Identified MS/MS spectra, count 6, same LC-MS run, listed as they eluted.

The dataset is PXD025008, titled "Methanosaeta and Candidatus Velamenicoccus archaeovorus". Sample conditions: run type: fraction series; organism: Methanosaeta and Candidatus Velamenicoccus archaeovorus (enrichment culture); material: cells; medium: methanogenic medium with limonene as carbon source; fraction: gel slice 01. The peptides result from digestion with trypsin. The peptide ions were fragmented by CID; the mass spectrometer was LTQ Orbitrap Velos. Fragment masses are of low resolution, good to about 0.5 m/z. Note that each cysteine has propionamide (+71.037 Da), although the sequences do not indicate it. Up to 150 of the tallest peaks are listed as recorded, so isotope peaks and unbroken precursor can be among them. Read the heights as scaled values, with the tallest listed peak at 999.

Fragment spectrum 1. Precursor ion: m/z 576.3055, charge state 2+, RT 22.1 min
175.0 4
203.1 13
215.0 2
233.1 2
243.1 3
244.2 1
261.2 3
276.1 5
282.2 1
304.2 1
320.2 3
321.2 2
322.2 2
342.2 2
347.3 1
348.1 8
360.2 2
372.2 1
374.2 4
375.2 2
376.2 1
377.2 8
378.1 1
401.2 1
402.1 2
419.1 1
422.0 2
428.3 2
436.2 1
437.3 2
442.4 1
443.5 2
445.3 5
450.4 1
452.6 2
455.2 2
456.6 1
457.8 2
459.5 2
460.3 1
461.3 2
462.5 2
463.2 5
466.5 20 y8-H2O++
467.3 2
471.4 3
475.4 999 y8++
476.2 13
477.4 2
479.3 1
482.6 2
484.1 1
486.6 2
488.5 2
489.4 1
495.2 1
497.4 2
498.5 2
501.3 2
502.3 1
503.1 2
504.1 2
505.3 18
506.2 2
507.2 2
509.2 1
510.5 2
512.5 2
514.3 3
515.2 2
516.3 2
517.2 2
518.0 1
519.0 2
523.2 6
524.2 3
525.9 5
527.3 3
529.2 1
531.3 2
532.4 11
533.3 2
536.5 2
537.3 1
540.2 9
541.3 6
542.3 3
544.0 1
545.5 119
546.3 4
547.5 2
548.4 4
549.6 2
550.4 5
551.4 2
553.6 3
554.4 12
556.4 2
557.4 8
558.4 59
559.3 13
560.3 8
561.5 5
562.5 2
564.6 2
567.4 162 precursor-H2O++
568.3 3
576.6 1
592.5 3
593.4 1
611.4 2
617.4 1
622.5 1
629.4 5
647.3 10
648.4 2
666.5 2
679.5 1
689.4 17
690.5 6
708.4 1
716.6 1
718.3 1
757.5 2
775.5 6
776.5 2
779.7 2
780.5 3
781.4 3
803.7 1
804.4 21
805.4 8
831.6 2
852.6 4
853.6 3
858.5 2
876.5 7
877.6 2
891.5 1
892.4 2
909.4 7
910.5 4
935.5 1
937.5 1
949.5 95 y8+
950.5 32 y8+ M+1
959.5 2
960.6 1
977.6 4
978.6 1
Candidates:
- TTPYIAQTTR: good, 90%
Share of listed intensity explained: 67%; Observed mass: 1150.596 Da

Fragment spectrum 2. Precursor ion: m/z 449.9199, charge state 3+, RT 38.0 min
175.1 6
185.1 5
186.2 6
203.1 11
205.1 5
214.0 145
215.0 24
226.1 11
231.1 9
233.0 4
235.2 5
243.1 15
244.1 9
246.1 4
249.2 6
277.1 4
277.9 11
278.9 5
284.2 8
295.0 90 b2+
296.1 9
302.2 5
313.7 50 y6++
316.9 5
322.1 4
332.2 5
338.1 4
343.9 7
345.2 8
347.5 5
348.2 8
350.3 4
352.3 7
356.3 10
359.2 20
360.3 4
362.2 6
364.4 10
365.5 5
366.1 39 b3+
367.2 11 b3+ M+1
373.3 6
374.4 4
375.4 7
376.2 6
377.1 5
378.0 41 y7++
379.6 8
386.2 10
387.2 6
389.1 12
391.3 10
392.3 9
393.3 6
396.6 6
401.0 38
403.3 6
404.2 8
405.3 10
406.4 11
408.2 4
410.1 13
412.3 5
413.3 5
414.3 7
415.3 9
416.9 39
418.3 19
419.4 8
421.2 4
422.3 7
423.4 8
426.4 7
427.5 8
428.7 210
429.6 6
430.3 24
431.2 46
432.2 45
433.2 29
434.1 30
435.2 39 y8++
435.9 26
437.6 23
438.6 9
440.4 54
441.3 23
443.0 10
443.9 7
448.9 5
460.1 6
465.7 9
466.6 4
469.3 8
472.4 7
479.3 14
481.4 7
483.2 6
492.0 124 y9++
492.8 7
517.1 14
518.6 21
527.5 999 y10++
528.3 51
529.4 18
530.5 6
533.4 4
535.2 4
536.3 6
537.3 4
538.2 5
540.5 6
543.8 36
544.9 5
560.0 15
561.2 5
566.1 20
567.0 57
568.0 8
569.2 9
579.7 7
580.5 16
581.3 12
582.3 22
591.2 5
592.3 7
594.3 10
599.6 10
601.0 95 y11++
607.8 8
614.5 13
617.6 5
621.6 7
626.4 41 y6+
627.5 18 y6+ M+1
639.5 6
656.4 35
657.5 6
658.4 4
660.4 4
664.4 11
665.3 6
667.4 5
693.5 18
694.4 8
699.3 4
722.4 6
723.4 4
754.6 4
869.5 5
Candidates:
- FM[+15.9949]AIDKPGILAR: firm, 99%
Share of listed intensity explained: 45%; Observed mass: 1346.738 Da

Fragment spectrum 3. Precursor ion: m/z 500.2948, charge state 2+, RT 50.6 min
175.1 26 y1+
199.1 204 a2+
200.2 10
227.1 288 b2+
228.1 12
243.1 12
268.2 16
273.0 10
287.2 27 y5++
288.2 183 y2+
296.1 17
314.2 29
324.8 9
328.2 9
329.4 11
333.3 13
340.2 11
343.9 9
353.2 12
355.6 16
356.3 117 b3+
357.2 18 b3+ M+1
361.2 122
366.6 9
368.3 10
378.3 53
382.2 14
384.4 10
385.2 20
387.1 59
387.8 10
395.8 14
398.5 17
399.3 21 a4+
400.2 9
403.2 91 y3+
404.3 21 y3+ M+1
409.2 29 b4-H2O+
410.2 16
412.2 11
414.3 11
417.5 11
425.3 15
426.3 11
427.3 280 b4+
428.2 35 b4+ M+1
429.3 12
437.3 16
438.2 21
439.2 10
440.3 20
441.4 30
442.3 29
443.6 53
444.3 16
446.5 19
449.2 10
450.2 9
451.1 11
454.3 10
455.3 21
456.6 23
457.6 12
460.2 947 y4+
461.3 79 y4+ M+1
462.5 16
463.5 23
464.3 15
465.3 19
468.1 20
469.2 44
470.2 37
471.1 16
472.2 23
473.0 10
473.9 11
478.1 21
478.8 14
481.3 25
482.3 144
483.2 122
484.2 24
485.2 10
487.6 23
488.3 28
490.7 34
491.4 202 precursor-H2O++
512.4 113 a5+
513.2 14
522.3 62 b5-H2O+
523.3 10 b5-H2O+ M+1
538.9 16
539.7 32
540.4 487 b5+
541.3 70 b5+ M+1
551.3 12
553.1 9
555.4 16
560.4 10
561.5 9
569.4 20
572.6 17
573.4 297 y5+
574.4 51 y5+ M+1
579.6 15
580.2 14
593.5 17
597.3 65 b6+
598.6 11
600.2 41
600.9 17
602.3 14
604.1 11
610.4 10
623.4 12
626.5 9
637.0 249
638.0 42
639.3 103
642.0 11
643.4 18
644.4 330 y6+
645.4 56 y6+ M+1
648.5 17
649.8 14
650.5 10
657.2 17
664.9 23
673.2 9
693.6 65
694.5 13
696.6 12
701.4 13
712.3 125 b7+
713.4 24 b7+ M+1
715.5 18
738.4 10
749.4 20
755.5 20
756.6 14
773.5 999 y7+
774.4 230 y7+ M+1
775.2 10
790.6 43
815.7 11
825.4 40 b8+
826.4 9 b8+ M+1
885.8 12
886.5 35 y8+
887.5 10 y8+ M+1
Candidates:
- LLEAIGDLR: firm, 99%
Share of listed intensity explained: 67%; Observed mass: 998.575 Da

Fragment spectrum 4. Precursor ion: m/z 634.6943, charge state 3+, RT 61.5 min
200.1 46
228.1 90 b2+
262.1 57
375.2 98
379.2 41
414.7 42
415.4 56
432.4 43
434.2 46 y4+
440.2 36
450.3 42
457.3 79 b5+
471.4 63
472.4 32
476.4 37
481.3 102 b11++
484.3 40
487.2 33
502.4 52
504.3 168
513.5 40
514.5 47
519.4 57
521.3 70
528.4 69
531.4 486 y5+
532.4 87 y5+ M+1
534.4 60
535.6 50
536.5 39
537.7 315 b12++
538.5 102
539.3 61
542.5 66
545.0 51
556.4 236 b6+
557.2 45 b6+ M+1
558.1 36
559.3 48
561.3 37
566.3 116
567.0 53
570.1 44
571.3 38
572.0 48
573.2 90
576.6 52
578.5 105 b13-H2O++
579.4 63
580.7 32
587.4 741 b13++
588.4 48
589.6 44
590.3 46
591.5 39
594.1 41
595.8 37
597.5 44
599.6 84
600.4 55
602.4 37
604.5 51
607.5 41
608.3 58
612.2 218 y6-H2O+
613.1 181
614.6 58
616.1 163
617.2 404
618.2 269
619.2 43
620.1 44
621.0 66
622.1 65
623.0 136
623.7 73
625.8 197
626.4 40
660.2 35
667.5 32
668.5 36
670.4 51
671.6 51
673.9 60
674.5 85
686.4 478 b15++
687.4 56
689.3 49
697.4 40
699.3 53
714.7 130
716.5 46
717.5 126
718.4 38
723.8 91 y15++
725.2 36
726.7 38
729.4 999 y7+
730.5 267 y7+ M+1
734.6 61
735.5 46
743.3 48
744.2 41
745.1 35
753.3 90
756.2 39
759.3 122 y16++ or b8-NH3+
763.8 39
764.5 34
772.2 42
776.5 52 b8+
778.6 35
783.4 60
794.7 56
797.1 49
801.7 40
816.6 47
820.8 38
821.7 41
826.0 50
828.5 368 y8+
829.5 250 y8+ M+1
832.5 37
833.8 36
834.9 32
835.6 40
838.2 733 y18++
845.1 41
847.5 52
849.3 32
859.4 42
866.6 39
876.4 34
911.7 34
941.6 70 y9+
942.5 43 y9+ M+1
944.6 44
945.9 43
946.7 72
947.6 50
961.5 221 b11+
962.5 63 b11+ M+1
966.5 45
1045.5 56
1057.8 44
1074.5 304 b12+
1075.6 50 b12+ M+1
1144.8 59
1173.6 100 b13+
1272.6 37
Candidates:
- NISAAVGYGGALVVVPSISK: firm, 99%
Share of listed intensity explained: 48%; Observed mass: 1901.061 Da

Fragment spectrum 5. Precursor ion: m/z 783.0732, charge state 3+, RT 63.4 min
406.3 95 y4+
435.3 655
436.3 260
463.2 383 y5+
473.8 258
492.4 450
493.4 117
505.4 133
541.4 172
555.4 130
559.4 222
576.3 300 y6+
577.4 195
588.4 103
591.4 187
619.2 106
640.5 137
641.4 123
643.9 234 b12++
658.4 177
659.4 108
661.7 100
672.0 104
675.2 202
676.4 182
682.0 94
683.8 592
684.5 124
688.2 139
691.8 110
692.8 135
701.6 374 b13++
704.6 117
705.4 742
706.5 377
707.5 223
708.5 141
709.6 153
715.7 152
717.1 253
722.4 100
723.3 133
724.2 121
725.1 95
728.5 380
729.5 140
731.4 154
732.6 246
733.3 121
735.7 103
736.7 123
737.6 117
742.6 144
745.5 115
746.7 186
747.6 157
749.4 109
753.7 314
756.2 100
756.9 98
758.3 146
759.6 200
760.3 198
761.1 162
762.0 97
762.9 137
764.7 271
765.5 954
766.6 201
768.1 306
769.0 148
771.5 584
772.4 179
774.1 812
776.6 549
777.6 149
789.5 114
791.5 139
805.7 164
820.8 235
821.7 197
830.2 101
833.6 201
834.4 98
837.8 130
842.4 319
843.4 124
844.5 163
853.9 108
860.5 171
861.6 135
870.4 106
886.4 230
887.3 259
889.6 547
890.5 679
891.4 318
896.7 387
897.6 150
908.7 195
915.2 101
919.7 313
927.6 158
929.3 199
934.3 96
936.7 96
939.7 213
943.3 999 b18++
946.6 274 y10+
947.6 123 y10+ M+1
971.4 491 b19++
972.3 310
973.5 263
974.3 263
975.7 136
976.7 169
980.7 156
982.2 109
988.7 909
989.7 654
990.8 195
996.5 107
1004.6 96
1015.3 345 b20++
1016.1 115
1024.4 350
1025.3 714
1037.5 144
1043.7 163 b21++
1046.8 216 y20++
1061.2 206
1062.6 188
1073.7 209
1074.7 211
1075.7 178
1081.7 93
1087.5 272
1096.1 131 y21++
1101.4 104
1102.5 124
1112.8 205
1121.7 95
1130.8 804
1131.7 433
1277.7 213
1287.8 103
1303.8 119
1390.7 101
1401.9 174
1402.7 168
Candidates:
- GVVIEDPKSTFIDPAAMIGSGSR: firm, 98%
Share of listed intensity explained: 12%; Observed mass: 2346.198 Da

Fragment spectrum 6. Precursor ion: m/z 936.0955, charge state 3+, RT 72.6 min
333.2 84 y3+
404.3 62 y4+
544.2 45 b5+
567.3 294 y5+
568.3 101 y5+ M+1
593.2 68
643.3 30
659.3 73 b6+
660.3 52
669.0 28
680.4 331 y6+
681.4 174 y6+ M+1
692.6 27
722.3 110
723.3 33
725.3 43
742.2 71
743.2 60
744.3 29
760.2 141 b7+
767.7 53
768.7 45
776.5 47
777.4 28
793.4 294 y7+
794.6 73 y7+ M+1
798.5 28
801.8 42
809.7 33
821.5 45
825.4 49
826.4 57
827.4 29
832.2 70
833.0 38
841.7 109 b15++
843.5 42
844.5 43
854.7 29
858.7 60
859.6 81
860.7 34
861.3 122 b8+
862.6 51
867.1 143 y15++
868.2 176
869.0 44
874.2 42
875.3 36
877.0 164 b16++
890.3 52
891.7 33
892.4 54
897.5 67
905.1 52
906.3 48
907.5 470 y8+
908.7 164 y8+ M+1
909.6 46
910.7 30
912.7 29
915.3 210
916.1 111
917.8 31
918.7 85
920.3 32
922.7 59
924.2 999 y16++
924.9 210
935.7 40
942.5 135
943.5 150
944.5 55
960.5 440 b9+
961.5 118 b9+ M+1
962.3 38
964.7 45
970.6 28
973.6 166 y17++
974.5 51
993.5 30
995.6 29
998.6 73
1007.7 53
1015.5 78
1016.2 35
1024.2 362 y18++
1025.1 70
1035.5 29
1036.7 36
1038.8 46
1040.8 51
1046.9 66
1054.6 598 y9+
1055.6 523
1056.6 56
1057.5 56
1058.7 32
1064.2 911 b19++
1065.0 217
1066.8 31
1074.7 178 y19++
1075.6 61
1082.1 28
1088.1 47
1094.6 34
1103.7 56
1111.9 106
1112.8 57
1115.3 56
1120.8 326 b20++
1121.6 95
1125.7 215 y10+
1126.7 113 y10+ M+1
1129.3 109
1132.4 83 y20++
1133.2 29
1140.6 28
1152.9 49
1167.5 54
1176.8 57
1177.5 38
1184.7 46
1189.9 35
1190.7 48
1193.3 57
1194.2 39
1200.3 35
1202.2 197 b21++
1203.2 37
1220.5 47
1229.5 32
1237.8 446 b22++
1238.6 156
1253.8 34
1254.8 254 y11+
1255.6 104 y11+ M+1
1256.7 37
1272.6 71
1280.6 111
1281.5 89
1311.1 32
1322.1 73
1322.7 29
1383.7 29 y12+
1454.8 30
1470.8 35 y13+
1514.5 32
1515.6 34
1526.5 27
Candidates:
- VSNQDDTTVNDM[+15.9949]SEEAFNIIYASVK: firm, 99%
Share of listed intensity explained: 55%; Observed mass: 2805.265 Da